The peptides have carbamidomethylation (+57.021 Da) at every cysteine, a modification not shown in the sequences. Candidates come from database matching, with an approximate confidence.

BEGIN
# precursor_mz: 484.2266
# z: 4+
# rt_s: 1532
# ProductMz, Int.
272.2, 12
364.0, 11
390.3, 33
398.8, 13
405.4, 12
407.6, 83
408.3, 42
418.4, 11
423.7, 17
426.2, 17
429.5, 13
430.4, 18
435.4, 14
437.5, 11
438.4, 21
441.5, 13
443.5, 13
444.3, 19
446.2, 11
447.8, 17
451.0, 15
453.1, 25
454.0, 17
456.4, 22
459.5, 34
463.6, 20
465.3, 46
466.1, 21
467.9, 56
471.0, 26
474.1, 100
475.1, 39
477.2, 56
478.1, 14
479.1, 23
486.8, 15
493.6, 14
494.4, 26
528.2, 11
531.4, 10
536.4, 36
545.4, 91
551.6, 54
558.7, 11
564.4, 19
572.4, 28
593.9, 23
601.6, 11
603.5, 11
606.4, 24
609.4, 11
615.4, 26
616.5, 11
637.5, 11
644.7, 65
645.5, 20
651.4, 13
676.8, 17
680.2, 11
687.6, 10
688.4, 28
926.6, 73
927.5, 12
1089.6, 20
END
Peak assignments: 390.3 is y4, 477.2 is y5, 564.4 is y6, 651.4 is y7, 609.4 is b6, 680.2 is b7, 1089.6 is b11, 545.4 is b11^2+, 593.9 is b12^2+, 536.4 is b11-18^2+, 478.1 is y5 isotope
Proposed sequence: AGQHQSAGHSQPPSSSGSAR - confident, 99%
Modifications: none | Calculated mass: 1932.8787 Da | Matched intensity: 20% | Protein: 5'-nucleotidase domain-containing protein 2 (NT5DC2, A0ABM5FKD5) | Location: 59-78

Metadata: The sample was obtained from Pogona vitticeps. The proteins had been digested by trypsin. Note that the instrument was Orbitrap Fusion Lumos. Expect fragment mass errors of up to 0.5 m/z.